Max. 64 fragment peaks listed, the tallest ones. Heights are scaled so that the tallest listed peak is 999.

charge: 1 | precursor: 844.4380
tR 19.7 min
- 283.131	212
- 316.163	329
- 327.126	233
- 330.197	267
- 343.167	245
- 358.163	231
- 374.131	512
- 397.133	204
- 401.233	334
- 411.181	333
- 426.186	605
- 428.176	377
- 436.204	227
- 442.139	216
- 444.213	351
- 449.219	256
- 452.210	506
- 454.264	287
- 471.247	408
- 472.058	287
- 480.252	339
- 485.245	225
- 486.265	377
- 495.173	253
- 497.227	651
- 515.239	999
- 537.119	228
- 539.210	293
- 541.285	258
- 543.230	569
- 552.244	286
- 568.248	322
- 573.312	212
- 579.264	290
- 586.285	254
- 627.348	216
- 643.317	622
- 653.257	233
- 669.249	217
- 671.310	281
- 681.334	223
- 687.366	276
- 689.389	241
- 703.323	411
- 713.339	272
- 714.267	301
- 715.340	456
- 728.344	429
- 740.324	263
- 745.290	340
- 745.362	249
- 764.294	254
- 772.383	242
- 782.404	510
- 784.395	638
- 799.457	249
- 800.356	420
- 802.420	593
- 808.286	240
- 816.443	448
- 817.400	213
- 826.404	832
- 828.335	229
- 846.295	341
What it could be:
  SIAGDATPL 0.70
  AEATAAPTL 0.15
  something else 0.15
The fragments do not clearly separate these candidates.
Peak identities for the first candidate: 330.197 = y3; 401.233 = y4; 426.186 = b5-H2O; 497.227 = b6-H2O; 515.239 = b6; 713.339 = b8

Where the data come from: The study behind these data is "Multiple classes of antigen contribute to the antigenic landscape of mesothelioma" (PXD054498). The origin of the sample is Homo sapiens. Sample details: material: pleural effusion cells; clinical group: epithelioid malignant pleural mesothelioma; extract: HLA class I peptides (W6/32 immunoprecipitation). Undigested sample; no protease applied. Which instrument? Bruker Daltonics timsTOF series.